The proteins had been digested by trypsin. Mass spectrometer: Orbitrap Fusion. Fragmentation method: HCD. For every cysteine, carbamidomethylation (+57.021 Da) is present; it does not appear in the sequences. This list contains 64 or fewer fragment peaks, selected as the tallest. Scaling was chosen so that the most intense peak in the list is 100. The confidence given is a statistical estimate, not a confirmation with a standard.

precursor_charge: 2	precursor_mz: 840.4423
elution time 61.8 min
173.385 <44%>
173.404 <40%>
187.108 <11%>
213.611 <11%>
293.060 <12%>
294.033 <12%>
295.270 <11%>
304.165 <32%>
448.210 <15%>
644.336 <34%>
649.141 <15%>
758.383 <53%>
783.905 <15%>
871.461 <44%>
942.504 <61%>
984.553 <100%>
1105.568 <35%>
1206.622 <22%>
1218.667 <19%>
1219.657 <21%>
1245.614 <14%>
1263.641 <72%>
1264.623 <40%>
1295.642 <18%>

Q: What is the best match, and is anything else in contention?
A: GVFLGTYAINPVSGER
Confidence in the match: secure

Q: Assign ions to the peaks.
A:
187.11  int. VS
304.17  b3
448.21  y4
644.34  y6
758.38  y7
871.46  y8
942.50  y9
1105.57  y10
1206.62  y11
1245.61  y12-H2O
1263.64  y12

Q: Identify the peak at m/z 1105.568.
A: The signal at m/z 1105.568 corresponds to y10, namely the last 10 residues (YAINPVSGER), charge 1+.